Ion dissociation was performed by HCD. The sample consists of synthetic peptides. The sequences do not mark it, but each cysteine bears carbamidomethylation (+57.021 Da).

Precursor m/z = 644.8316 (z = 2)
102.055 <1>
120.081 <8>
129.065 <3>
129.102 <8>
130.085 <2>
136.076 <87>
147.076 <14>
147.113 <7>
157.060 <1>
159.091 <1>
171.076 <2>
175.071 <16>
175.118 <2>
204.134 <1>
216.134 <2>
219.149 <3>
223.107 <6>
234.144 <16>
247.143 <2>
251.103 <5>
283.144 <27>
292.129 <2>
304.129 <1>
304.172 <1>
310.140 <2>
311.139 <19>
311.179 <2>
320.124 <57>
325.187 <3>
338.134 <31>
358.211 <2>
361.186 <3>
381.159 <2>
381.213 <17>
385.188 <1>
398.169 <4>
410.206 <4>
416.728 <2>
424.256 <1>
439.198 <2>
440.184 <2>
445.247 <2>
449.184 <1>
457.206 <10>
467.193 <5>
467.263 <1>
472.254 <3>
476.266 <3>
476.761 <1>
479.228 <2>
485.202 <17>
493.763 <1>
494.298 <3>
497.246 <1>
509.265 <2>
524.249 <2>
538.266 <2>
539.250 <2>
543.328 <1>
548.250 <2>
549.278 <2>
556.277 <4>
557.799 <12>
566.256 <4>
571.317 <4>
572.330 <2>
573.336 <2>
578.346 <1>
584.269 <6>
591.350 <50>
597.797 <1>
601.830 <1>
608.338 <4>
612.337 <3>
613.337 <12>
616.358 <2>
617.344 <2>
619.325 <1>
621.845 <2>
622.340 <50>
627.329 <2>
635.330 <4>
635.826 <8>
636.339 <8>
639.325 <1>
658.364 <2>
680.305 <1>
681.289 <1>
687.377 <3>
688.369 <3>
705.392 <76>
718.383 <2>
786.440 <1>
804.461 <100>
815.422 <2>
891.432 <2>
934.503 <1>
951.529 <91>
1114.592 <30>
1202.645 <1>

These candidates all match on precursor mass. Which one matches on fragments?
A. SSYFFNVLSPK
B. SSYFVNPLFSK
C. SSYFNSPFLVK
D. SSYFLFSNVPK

Chosen: B (SSYFVNPLFSK).

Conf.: 99%
Annotated peaks: y7 (804.461) | y8 (951.529) | Y immonium (136.076) | y6 (705.392) | b3-H2O (320.124) | y5 (591.350) | b3 (338.134) | y9 (1114.592) | internal YF-CO (283.144) | internal YF (311.139) | y3 (381.213) | b4 (485.202) | y2 (234.144) | b2 (175.071) | a2 (147.076) | y9²⁺ (557.799) | a4 (457.206) | F immonium (120.081) | precursor-H2O²⁺ (635.826) | y1-H2O (129.102) | y1 (147.113) | b5 (584.269) | internal SY-CO (223.107) | b4-H2O (467.193) | internal SY (251.103) | b5-H2O (566.256) | internal YFV (410.206) | internal SYF (398.169) | a5 (556.277) | internal NPL (325.187) | internal NPLF (472.254) | internal FV-CO (219.149) | y8²⁺ (476.266) | y6-NH3 (688.369) | y6-H2O (687.377) | internal FVN (361.186) | y4 (494.298) | y2-H2O (216.134) | y1-NH3 (130.085) | internal YFVN (524.249) | y5-H2O (573.336) | internal FV (247.143) | b8-NH3 (891.432) | internal PLF (358.211) | a3 (310.140) | internal PLFS (445.247) | b6-NH3 (681.289) | y8-NH3 (934.503) | y8-H2O²⁺ (467.263) | internal VNPL (424.256) | b2-H2O (157.060) | b6-H2O (680.305)